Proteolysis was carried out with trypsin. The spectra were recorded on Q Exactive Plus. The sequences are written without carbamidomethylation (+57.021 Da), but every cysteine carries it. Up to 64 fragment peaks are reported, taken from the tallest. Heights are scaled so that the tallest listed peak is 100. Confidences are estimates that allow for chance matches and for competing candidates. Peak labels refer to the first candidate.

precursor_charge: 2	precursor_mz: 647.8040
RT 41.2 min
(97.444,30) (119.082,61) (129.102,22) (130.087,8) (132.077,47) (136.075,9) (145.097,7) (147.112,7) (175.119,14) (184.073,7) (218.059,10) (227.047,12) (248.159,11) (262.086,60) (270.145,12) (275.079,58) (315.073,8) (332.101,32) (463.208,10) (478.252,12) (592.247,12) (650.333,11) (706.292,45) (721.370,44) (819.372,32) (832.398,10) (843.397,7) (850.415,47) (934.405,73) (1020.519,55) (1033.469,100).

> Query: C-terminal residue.
Residue: lysine (K).

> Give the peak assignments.
147.112 -> y1 +K, 248.159 -> y2 +T, 478.252 -> y4 +TE, 650.333 -> y6 +AT, 721.370 -> y7 +A, 850.415 -> y8 +E, 1020.519 -> y10 +GL, 275.079 -> b2 +NC, 332.101 -> b3 +G, 129.102 -> y1-H2O, 130.087 -> y1-NH3, 832.398 -> y8-H2O, 315.073 -> b3-NH3

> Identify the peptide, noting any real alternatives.
NCGLEAATTETK
Assignment confidence: 99%